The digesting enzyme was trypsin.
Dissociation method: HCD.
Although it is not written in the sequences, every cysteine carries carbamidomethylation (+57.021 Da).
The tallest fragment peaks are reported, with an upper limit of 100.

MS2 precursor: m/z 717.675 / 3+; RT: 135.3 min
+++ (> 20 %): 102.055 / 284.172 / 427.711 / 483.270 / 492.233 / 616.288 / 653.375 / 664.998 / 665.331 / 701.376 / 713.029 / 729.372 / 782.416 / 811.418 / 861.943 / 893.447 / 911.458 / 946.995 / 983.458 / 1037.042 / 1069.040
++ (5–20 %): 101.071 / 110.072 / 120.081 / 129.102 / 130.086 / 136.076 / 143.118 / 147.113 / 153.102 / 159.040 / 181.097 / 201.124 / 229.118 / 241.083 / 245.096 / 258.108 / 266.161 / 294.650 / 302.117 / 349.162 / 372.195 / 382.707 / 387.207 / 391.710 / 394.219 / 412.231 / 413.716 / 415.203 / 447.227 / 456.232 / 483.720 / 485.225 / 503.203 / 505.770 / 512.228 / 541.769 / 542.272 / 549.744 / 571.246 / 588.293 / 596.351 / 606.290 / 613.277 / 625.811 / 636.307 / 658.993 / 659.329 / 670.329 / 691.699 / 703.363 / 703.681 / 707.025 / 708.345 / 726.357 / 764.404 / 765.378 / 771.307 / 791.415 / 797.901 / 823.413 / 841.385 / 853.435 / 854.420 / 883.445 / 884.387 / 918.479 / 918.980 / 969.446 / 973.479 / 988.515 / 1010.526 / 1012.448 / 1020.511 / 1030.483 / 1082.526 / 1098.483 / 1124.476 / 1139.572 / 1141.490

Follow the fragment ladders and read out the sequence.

The neutral mass is 2150.003 Da for the 3+ precursor at m/z 717.675.

The y series goes from the C-terminus, and its starting value is water plus a proton (19.018):
y1 147.113: +128.095 = K
y2 284.172: +137.059 = H
y3 412.231: +128.059 = Q
y4 483.270: +71.039 = A
y5 596.351: +113.081 = L/I
y6 653.375: +57.024 = G
y7 782.416: +129.041 = E
y8 911.458: +129.042 = E
y9 1010.526: +99.068 = V
y10 1139.572: +129.046 = E
What is left from the last y ion to MH+: 1011.44 = residues left unassigned

b ions, from the N-terminus, starting at a proton (1.007):
b1 159.040: +158.033 = D with the terminal +43.01
b 771.307: +612.267 = residues left unassigned
b 884.387: +113.080 = L/I
b 1012.448: +128.061 = Q
b 1141.490: +129.042 = E

The steps fix [+43.0058]-D[612.267]LQEVEEGLAQHK, where a mass stands for residues that they leave open. L is written for L/I.

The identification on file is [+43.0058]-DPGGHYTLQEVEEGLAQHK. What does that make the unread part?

PGGHYT weighs 612.266, for the gap of 612.267.
Whole peptide: calculated 2150.003 Da, measured 2150.003.

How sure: secure
Fragment annotation: imm(Q) at 101.071; imm(E) at 102.055; imm(H) at 110.072; y1-H2O at 129.102; y1-NH3 at 130.086; imm(Y) at 136.076; y1 at 147.113; b1 at 159.040; b5-H2O^2 at 245.096; y2-H2O at 266.161; y2 at 284.172; int PGGH at 349.162; y7-H2O^2 at 382.707; y7^2 at 391.710; y3-H2O at 394.219; y3 at 412.231; y8-H2O^2 at 447.227; y8^2 at 456.232; y4 at 483.270; y9^2 at 505.770; int PGGHY at 512.228; b10^2 at 571.246; y5 at 596.351; int PGGHYT at 613.277; y11-NH3^2 at 625.811; y6 at 653.375; y18^3 at 664.998; y18^3 isotope at 665.331; y7-H2O at 764.404; b7 at 771.307; y7 at 782.416; b8 at 884.387; y8-H2O at 893.447; y8 at 911.458; y9 at 1010.526; b9 at 1012.448; b10-NH3 at 1124.476; y10 at 1139.572; b10 at 1141.490